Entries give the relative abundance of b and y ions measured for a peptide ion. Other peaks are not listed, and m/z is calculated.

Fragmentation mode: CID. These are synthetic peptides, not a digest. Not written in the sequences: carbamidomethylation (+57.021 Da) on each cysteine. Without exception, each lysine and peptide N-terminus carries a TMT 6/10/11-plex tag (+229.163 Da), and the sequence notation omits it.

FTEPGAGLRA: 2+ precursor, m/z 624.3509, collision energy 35
359.240 = 1 "y3"; 377.239 = 13 "b1";
416.262 = 3 "y4"; 436.235 = 3 "y9^2+";
478.286 = 13 "b2"; 487.299 = 4 "y5";
544.320 = 7 "y6"; 579.827 = 33 "b9^2+";
607.329 = 96 "b3"; 641.373 = 100 "y7";
761.403 = 6 "b5"; 770.416 = 7 "y8";
832.440 = 12 "b6"; 871.463 = 23 "y9";
889.462 = 14 "b7"; 1002.546 = 7 "b8"

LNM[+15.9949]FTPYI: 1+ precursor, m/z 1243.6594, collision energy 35
457.297 = 6 "b2"; 604.333 = 6 "b3";
751.401 = 21 "b4"; 787.370 = 2 "y6";
852.449 = 100 "b5"; 901.412 = 3 "y7";
1112.565 = 45 "b7"

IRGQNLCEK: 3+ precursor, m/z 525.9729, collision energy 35
376.276 = 2 "y1"; 399.743 = 1 "b5^2+";
499.355 = 4 "b2"; 505.318 = 100 "y2";
510.771 = 3 "y6^2+"; 556.377 = 2 "b3";
665.349 = 3 "y3"

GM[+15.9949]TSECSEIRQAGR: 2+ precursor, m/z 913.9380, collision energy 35
700.421 = 43 "y6"; 762.853 = 14 "b11^2+";
826.882 = 29 "b13^2+"; 829.464 = 100 "y7";
998.412 = 43 "b7"; 1076.527 = 14 "y9";
1240.539 = 14 "b9"; 1652.757 = 14 "b13"

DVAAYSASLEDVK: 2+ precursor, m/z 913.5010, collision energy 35
345.197 = 33 "b1"; 376.276 = 35 "y1";
444.266 = 27 "b2"; 475.344 = 100 "y2";
515.303 = 44 "b3"; 586.340 = 58 "b4";
590.371 = 25 "y3"; 719.414 = 22 "y4";
749.403 = 47 "b5"; 832.498 = 17 "y5";
836.435 = 31 "b6"; 919.530 = 10 "y6";
990.567 = 29 "y7"; 994.504 = 19 "b8";
1077.599 = 55 "y8"; 1107.588 = 4 "b9";
1236.631 = 21 "b10"; 1240.662 = 37 "y9";
1311.699 = 24 "y10"; 1351.658 = 69 "b11";
1382.736 = 30 "y11"; 1450.726 = 14 "b12";
1481.805 = 13 "y12"

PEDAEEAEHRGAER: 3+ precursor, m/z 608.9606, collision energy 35
175.119 = 4 "y1"; 294.664 = 2 "y5^2+";
363.194 = 43 "y6^2+"; 427.715 = 4 "y7^2+";
432.220 = 12 "y4"; 456.266 = 7 "b2";
463.234 = 40 "y8^2+"; 527.755 = 22 "y9^2+";
571.292 = 47 "b3"; 588.321 = 100 "y5";
592.276 = 10 "y10^2+"; 619.280 = 9 "b9^2+";
627.795 = 60 "y11^2+"; 642.330 = 5 "b4";
685.308 = 10 "y12^2+"; 697.331 = 9 "b10^2+";
725.380 = 3 "y6"; 749.829 = 2 "y13^2+";
761.360 = 6 "b12^2+"; 771.372 = 17 "b5";
825.881 = 71 "b13^2+"; 854.423 = 1 "y7";
900.415 = 18 "b6"; 925.460 = 2 "y8";
971.452 = 3 "b7"; 1100.495 = 18 "b8"

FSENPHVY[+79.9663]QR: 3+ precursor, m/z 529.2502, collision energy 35
175.119 = 11 "y1"; 303.178 = 4 "y2";
323.141 = 2 "y4^2+"; 377.239 = 4 "b1";
391.671 = 29 "y5^2+"; 440.197 = 94 "y6^2+";
464.271 = 13 "b2"; 471.238 = 47 "b6^2+";
497.219 = 60 "y7^2+"; 520.772 = 100 "b7^2+";
546.207 = 42 "y3"; 561.740 = 3 "y8^2+";
593.313 = 13 "b3"; 605.256 = 4 "y9^2+";
642.287 = 9 "b8^2+"; 645.276 = 71 "y4";
706.316 = 18 "b9^2+"; 707.356 = 51 "b4";
782.335 = 17 "y5"; 804.409 = 2 "b5";
879.387 = 10 "y6"; 941.468 = 1 "b6";
993.430 = 1 "y7"

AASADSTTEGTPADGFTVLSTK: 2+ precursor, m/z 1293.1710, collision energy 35
372.244 = 1 "b2"; 376.276 = 4 "y1";
459.276 = 5 "b3"; 477.323 = 7 "y2";
530.314 = 5 "b4"; 564.355 = 16 "y3";
645.341 = 46 "b5"; 677.440 = 17 "y4";
682.885 = 1 "y11^2+"; 732.373 = 6 "b6";
733.409 = 2 "y12^2+"; 776.508 = 7 "y5";
833.420 = 8 "b7"; 876.964 = 2 "y15^2+";
877.556 = 11 "y6"; 934.468 = 10 "b8";
1024.624 = 4 "y7"; 1028.518 = 1 "y18^2+";
1063.510 = 40 "b9"; 1064.036 = 11 "y19^2+";
1081.646 = 100 "y8"; 1120.532 = 13 "b10";
1196.672 = 12 "y9"; 1221.580 = 58 "b11";
1267.710 = 3 "y10"; 1364.762 = 75 "y11";
1389.670 = 7 "b13"; 1465.810 = 9 "y12";
1504.696 = 79 "b14"; 1522.831 = 36 "y13";
1561.718 = 3 "b15"; 1651.874 = 9 "y14";
1708.786 = 6 "b16"; 1752.922 = 9 "y15";
1809.834 = 4 "b17"; 1853.969 = 4 "y16";
1908.902 = 8 "b18"; 1941.001 = 21 "y17"

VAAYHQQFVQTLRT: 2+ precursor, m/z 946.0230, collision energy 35
276.167 = 3 "y2"; 329.239 = 23 "b1";
389.251 = 5 "y3"; 400.276 = 28 "b2";
471.313 = 41 "b3"; 490.298 = 9 "y4";
514.280 = 10 "b7^2+"; 560.809 = 1 "y9^2+";
587.814 = 21 "b8^2+"; 618.357 = 14 "y5";
629.339 = 6 "y10^2+"; 634.376 = 41 "b4";
637.348 = 10 "b9^2+"; 701.377 = 10 "b10^2+";
710.870 = 2 "y11^2+"; 717.425 = 12 "y6";
746.389 = 6 "y12^2+"; 751.901 = 7 "b11^2+";
771.435 = 24 "b5"; 781.907 = 21 "y13^2+";
808.443 = 8 "b12^2+"; 864.494 = 21 "y7";
886.494 = 100 "b13^2+"; 899.494 = 28 "b6";
992.552 = 20 "y8"; 1027.552 = 12 "b7";
1120.611 = 46 "y9"; 1174.621 = 14 "b8";
1257.670 = 70 "y10"; 1273.689 = 20 "b9";
1401.748 = 12 "b10"; 1420.733 = 36 "y11";
1491.770 = 22 "y12"; 1502.795 = 3 "b11";
1562.807 = 40 "y13"; 1615.879 = 7 "b12"

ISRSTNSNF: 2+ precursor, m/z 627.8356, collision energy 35
280.129 = 2 "y2"; 337.213 = 1 "b4^2+";
343.254 = 5 "b1"; 387.737 = 4 "b5^2+";
430.286 = 4 "b2"; 444.759 = 7 "b6^2+";
481.204 = 2 "y4"; 488.275 = 10 "b7^2+";
545.296 = 100 "b8^2+"; 582.252 = 3 "y5";
586.387 = 4 "b3"; 673.419 = 1 "b4";
774.467 = 2 "b5"; 825.385 = 1 "y7";
888.510 = 2 "b6"; 912.417 = 9 "y8";
975.542 = 2 "b7"

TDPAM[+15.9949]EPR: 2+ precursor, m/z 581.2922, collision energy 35
175.119 = 1 "y1"; 272.172 = 22 "y2";
331.218 = 2 "b1"; 446.245 = 100 "b2";
614.335 = 2 "b4"; 716.340 = 72 "y6";
761.370 = 2 "b5"; 831.367 = 1 "y7";
890.413 = 17 "b6"

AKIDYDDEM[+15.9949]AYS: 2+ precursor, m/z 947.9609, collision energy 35
487.186 = 2 "y4"; 582.837 = 22 "b6^2+";
616.228 = 2 "y5"; 640.350 = 44 "b7^2+";
658.465 = 5 "b2"; 704.872 = 28 "b8^2+";
731.255 = 1 "y6"; 771.549 = 6 "b3";
778.389 = 40 "b9^2+"; 813.908 = 68 "b10^2+";
846.282 = 1 "y7"; 886.576 = 44 "b4";
895.440 = 100 "b11^2+"; 1009.346 = 6 "y8";
1049.640 = 3 "b5"; 1164.667 = 11 "b6";
1279.693 = 12 "b7"; 1408.736 = 5 "b8";
1555.771 = 1 "b9"

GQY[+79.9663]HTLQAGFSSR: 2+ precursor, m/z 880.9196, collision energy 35
262.151 = 6 "y2"; 287.192 = 13 "b1";
349.183 = 19 "y3"; 376.688 = 31 "y7^2+";
415.250 = 38 "b2"; 433.230 = 2 "y8^2+";
483.754 = 1 "y9^2+"; 496.251 = 16 "y4";
505.239 = 7 "b6^2+"; 552.283 = 9 "y10^2+";
553.273 = 70 "y5"; 569.268 = 18 "b7^2+";
604.787 = 16 "b8^2+"; 624.310 = 100 "y6";
633.297 = 28 "b9^2+"; 658.280 = 43 "b3";
673.798 = 7 "y11^2+"; 706.832 = 19 "b10^2+";
737.827 = 14 "y12^2+"; 750.348 = 17 "b11^2+";
752.369 = 97 "y7"; 793.864 = 36 "b12^2+";
795.339 = 69 "b4"; 865.453 = 70 "y8";
896.386 = 15 "b5"; 966.500 = 80 "y9";
1009.471 = 36 "b6"; 1103.559 = 58 "y10";
1137.529 = 94 "b7"; 1208.566 = 51 "b8";
1265.588 = 20 "b9"; 1346.589 = 15 "y11";
1412.656 = 20 "b10"; 1474.647 = 4 "y12";
1499.688 = 6 "b11"; 1586.720 = 21 "b12"